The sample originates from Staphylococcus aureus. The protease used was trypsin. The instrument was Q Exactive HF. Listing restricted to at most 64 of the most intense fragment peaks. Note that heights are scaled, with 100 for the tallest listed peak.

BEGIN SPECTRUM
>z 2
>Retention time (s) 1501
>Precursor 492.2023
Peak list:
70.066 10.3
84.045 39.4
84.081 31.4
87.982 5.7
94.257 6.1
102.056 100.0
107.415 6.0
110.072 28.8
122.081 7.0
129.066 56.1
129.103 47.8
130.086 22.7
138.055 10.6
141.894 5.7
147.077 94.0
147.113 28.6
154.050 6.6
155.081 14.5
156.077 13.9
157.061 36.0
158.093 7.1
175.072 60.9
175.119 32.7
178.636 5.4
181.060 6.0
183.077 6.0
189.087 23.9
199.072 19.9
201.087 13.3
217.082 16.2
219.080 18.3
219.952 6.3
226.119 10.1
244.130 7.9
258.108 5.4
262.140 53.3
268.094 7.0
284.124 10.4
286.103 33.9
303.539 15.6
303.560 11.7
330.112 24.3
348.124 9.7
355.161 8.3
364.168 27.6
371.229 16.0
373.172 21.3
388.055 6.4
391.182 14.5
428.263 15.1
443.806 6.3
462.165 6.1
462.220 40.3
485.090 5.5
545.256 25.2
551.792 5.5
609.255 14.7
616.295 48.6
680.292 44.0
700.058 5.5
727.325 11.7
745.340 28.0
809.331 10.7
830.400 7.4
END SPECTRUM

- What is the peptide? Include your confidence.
  - SSEAM[+15.9949]AEDK 99%

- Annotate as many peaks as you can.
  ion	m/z
y1	147.113
y2	262.140
y3	391.182
y4	462.220
y5	609.255
y6	680.292
y7	809.331
b2	175.072
y1-H2O	129.103
y1-NH3	130.086
y2-H2O	244.130
y3-H2O	373.172
y5-CH4SO	545.256
y6-CH4SO	616.295
y7-CH4SO	745.340
b2-H2O	157.061
b3-H2O	286.103
a2	147.077
internal EAM[+15.9949]-H2O	330.112
internal EAM[+15.9949]	348.124
imm E-H2O	84.045
imm K-NH3	84.081
imm E	102.056